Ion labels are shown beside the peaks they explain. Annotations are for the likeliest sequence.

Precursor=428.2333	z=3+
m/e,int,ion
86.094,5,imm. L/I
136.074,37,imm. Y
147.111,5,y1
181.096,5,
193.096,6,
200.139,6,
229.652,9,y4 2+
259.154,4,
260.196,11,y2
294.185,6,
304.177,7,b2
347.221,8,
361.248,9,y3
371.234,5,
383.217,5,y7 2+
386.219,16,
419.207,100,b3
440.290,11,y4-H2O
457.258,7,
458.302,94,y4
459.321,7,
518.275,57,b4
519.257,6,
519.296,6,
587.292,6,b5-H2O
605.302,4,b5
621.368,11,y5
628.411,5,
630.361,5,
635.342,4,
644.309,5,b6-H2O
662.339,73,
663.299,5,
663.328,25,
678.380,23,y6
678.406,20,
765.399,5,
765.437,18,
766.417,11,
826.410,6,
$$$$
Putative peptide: RFDVSGYPTLK
Confidence in the match: 0.50
Competing matches: RFDVSGYPTIK (0.50)
Neutral mass: 1281.678 Da

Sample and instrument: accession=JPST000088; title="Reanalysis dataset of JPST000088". The sample comes from Homo sapiens. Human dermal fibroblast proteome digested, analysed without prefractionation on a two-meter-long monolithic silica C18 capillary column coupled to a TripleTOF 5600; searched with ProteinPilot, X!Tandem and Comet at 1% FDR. Digestion of the proteins employed trypsin. Mass spectrometer used: TripleTOF 5600.